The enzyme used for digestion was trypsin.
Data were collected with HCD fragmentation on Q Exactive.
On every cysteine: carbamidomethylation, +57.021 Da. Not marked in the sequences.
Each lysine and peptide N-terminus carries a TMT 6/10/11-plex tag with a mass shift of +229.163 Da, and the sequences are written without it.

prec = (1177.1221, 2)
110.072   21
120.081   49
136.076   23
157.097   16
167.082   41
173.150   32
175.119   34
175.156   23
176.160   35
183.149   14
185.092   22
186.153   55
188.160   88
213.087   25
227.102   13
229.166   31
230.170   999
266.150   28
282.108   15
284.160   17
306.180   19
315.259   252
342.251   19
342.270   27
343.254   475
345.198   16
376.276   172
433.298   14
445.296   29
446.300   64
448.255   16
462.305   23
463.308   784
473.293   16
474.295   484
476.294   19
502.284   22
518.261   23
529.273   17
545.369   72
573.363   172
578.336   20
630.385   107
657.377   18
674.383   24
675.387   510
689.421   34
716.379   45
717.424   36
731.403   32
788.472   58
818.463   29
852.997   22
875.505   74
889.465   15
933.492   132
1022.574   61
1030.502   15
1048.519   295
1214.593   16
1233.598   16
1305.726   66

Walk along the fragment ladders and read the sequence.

Precursor (2+) at m/z 1177.1221: neutral mass 2352.230 Da.

y series, reading in from the C-terminus, initial value water plus a proton (19.018):
y1 376.276: +357.258 = K(+229.16)
y2 463.308: +87.032 = S
y3 578.336: +115.028 = D
y4 675.387: +97.051 = P
y5 788.472: +113.085 = L/I
y6 875.505: +87.033 = S
y7 1022.574: +147.069 = F
y? 1305.726: +283.152 = tentatively P + W, order unknown
From the last y ion to the whole peptide (MH+): 1047.51 = a stretch that the mass alone does not identify

From the N-terminus, the b series, with one proton (1.007) as its origin:
b1 343.254: +342.247 = L/I with the terminal +229.16
b2 474.295: +131.041 = M
b3 573.363: +99.068 = V
b4 630.385: +57.022 = G
b5 717.424: +87.039 = S
b6 818.463: +101.039 = T
b7 933.492: +115.029 = D
b8 1048.519: +115.027 = D

Result: LMVGSTDD(283.152 Da)FSLPDSK, incomplete where a mass is shown. L is written for L/I.

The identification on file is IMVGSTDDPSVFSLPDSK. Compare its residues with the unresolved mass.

The gap of 283.152 is PSV, calculated 283.153.
Peptide mass: 2352.229 Da (calculated).

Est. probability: 0.99
Peak annotations:
| m/z | ion |
|---|---|
| 376.276 | y1+ |
| 463.308 | y2+ |
| 578.336 | y3+ |
| 675.387 | y4+ |
| 788.472 | y5+ |
| 875.505 | y6+ |
| 1022.574 | y7+ |
| 1305.726 | y10+ |
| 343.254 | b1+ |
| 474.295 | b2+ |
| 573.363 | b3+ |
| 630.385 | b4+ |
| 717.424 | b5+ |
| 818.463 | b6+ |
| 933.492 | b7+ |
| 1048.519 | b8+ |
| 445.296 | y2-H2O+ |
| 657.377 | y4-H2O+ |
| 1030.502 | b8-H2O+ |
| 1214.593 | b10-H2O+ |
| 315.259 | a1+ |
| 446.300 | a2+ |
| 545.369 | a3+ |
| 689.421 | a5+ |
| 157.097 | VG internal |
| 167.082 | PS-H2O internal |
| 185.092 | PS internal |
| 213.087 | DP internal |
| 266.150 | PSV-H2O internal |
| 284.160 | PSV internal |
| 518.261 | PSVFS internal |
| 120.081 | imm. F |
| 230.170 | tag ion |